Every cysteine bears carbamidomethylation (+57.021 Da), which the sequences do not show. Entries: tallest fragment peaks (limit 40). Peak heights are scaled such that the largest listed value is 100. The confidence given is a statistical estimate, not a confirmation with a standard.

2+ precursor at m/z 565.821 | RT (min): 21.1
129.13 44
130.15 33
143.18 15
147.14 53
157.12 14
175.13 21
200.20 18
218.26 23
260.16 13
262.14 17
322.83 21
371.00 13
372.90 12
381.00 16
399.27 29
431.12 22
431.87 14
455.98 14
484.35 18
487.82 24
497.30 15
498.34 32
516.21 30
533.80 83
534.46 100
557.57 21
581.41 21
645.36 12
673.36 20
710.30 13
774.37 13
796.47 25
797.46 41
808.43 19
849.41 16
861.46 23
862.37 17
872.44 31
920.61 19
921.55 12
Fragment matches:
- y1 +K, 147.14
- y2 +A, 218.26
- y8, 861.46
- y9²⁺ +L, 487.82
- b4, 497.30
- b5²⁺ +M[+15.9949], 322.83
- y2-H2O, 200.20
- a1 or y1-H2O, 129.13
Match: RLVQM[+15.9949]PTAAK (99%)
PTMs: oxidation on M5
Molecular formula: C48H87N15O14S
Cleavages seen: 6 of 9
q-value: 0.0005
Protein: Putative aminotransferase MSMEG_6286/MSMEI_6121 (MSMEG_6286, A0R5R7)
Organism: Mycolicibacterium smegmatis
Neutral mass: 1129.627 Da
Residues the ladder does not order: V3-Q4, P6-A8

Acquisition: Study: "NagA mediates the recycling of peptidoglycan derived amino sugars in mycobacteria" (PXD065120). Derived from Mycolicibacterium smegmatis. Sample conditions: material: whole cells; medium: Middlebrook 7H9; time: mid-exponential phase (OD600 0.8); genotype: nagA deletion mutant. Cleavage enzyme: trypsin. Instrument: Orbitrap Fusion. MS2 resolution: low (0.5 m/z tolerance).